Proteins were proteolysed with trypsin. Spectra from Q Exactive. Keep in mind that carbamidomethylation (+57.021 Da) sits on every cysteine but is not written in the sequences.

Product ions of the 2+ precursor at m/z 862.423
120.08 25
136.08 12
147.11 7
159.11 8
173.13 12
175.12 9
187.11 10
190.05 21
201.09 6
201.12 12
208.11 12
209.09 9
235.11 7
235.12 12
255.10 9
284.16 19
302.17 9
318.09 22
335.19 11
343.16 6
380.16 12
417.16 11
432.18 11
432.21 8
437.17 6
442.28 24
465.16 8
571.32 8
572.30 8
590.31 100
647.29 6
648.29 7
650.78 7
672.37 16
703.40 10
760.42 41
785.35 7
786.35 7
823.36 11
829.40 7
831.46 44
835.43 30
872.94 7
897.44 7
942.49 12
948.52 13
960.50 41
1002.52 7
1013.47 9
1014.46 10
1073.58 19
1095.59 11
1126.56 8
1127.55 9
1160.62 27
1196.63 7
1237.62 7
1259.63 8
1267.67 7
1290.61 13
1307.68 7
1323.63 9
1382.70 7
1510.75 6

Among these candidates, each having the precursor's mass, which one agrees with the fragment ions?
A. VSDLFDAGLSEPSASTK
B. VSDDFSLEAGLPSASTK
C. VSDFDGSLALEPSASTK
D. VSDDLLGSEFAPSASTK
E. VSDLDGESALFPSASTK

B, that is, VSDDFSLEAGLPSASTK. Matched b and y fragment ions: 4 for A, 12 for B, 5 for C, 6 for D and 4 for E.

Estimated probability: 99%
Peak assignments: 147.11 = y1, 335.19 = y3, 590.31 = y6, 703.40 = y7, 760.42 = y8, 831.46 = y9, 960.50 = y10, 1073.58 = y11, 1160.62 = y12, 1307.68 = y13, 187.11 = b2, 417.16 = b4, 572.30 = y6-18, 942.49 = y10-18, 159.11 = a2, 173.13 = int SL-28, 201.09 = int EA, 201.12 = int SL, 235.11 = int FS, 318.09 = int SDD, 343.16 = int PSAS, 465.16 = int SDDF, 120.08 = F immonium